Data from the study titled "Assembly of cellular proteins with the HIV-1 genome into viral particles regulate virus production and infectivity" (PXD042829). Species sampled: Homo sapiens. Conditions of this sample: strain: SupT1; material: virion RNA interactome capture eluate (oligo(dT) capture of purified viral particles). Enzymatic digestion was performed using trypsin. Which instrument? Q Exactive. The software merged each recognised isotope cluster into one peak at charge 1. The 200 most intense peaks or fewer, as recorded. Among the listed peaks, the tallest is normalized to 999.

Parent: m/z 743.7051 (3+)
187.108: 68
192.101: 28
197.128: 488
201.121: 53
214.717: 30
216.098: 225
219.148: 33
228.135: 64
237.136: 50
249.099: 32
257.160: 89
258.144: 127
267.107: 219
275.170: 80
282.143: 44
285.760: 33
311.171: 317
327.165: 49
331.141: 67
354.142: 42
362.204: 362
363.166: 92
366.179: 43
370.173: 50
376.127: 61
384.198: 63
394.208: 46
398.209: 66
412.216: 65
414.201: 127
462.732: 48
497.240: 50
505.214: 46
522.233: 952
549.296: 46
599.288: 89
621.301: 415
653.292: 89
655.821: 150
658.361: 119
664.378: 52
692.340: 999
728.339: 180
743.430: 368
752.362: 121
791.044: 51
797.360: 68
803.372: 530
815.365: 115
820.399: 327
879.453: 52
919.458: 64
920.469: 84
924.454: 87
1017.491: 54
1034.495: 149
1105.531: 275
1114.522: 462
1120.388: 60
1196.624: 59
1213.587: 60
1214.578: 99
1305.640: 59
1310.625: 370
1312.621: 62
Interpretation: PVNTFVHESLADVQAVC(+57.02)SQK (0.99)
Formula: C96H153N27O32S
Intensity explained: 73%
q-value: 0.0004
Species: Bos taurus
Fragment annotation: y_2 (275.170); y_3 (362.204); y_4 (522.233); y_5 (621.301); y_6 (692.340); y_7 (820.399); y_8 (919.458); y_9 (1034.495); y_10 (1105.531); y_12 (1305.640); b_2 (197.128); b_3 (311.171); b_4 (412.216); b_6 (658.361); b_7^2+ (398.209); b_8 (924.454); b_8^2+ (462.732); b_12 (1310.625); b_12^2+ (655.821); y_2-H2O (257.160); y_2-NH3 (258.144); y_4-NH3 (505.214); y_7-NH3 (803.372); b_4-H2O (394.208); b_9-H2O^2+ (497.240); int(SL) (201.121); int(NT) (216.098); int(VQ) (228.135); int(VH) (237.136); int(HE-H2O) (249.099); int(HE) (267.107); int(AVC(+57.02)) (331.141); int(HES) (354.142); int(NTF) (363.166); int(VHE) (366.179); int(C(+57.02)SQ) (376.127)